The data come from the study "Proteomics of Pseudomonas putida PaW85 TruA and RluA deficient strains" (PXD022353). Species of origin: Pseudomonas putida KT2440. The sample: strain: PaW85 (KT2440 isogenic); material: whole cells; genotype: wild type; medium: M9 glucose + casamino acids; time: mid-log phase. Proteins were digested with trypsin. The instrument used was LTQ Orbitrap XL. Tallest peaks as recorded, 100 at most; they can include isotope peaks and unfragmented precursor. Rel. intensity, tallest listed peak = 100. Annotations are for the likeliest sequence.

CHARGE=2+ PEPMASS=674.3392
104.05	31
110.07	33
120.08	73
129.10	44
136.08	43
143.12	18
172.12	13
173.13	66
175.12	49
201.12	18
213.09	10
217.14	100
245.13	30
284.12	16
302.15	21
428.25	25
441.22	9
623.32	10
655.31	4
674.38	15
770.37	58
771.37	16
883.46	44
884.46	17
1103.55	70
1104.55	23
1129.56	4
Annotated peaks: y(1) +R (175.12), y(5) (623.32), y(6) +F (770.37), y(7) +L (883.46), y(9) +GY (1103.55), b(2) +ML (245.13), b(3) +G (302.15), a(2) (217.14), immonium M (104.05), immonium F (120.08), immonium Y (136.08), y(6) 13C (771.37), y(7) 13C (884.46), y(9) 13C (1104.55)
Putative peptide: MLGYLFYIGDR
Reliability: confident
PTMs: none | Theoretical neutral mass: 1346.6693 Da | Bond coverage: 6 of 10 | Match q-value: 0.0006 | From protein: Glucarate dehydratase (gudD, Q88DR6) | Measured neutral mass: 1346.664 Da | Order not shown by the fragments: M1-L2, Y7-D10